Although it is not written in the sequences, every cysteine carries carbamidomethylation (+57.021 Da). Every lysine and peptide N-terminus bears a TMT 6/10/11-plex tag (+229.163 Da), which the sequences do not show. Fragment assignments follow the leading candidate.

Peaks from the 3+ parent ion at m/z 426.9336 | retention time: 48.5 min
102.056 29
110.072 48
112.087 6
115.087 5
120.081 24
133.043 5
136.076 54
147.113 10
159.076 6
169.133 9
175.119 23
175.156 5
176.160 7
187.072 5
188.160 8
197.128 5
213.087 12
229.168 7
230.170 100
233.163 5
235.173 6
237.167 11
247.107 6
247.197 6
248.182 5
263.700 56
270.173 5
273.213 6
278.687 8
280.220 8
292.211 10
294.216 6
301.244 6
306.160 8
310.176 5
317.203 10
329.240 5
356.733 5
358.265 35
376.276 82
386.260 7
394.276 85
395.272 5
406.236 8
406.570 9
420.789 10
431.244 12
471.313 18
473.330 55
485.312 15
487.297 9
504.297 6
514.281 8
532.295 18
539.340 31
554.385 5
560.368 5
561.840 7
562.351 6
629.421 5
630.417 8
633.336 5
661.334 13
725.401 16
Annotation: -
ID: unassigned
Neutral mass: 1277.779 Da

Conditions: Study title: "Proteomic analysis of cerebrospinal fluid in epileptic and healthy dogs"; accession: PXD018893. Origin (species): Canis lupus familiaris. Sample details: material: cerebrospinal fluid. Digestion was done with trypsin. Instrument of acquisition: Q Exactive Plus.